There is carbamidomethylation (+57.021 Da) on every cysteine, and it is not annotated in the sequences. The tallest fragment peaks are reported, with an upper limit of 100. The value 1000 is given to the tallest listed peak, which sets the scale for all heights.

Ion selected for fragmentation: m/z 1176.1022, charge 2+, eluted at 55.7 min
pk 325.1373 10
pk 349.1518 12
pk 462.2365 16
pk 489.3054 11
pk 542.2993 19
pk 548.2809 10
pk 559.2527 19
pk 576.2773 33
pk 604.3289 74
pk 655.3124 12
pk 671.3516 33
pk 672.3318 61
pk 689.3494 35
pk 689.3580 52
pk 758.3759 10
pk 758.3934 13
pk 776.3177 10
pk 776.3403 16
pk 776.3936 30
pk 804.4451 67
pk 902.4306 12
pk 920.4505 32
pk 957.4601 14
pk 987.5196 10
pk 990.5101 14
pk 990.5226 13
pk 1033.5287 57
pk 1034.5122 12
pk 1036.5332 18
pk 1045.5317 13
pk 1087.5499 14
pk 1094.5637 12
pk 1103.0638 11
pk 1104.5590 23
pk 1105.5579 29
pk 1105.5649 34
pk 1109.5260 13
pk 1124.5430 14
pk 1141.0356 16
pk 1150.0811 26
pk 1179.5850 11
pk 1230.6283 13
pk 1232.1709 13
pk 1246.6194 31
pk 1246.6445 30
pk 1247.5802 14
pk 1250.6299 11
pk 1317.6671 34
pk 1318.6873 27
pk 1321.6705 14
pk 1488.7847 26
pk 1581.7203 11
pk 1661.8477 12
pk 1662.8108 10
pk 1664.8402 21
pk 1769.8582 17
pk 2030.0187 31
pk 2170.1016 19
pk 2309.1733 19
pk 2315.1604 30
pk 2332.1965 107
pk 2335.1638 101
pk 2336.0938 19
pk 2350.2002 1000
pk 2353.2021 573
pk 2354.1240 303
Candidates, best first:
1) FNSINISSGIAAAN(+0.98)WSIDTGALK - toss-up, 50%
2) FNSINISSGIAAANWSIDTGALK as its M+1 isotope - long shot, 20%
3) none of these - long shot, 30%
Deamidation and a 13C precursor both add about 1 Da.
Measured neutral mass: 2350.190 Da
Matched peaks for the leading candidate: b(3) (349.1518) | b(4) (462.2365) | y(5) (489.3054) | a(5) (548.2809) | b(5)-NH3 (559.2527) | b(5) (576.2773) | y(6) (604.3289) | b(6)-H2O (671.3516) | b(6)-NH3 (672.3318) | b(6) (689.3580) | b(7)-H2O (758.3759) | b(7) (776.3936) | y(8) (804.4451) | b(9)-H2O (902.4306) | b(9) (920.4505) | y(9) (990.5226) | b(10) (1033.5287) | y(21)-H2O++ (1036.5332) | y(21)++ (1045.5317) | b(11)-NH3 (1087.5499) | b(11) (1104.5590) | y(10) (1105.5579) | b(13) (1246.6445) | y(13) (1318.6873) | y(15) (1488.7847) | y(17) (1662.8108)

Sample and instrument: Species: Chryseobacterium nematophagum. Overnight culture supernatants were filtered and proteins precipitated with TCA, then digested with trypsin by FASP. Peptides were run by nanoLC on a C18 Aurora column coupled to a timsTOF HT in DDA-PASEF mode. Experimental condition: material: culture supernatant (secreted proteins); genotype: wild type; time: overnight culture; extract: TCA precipitation. The digestion used trypsin. MS instrument: timsTOF HT.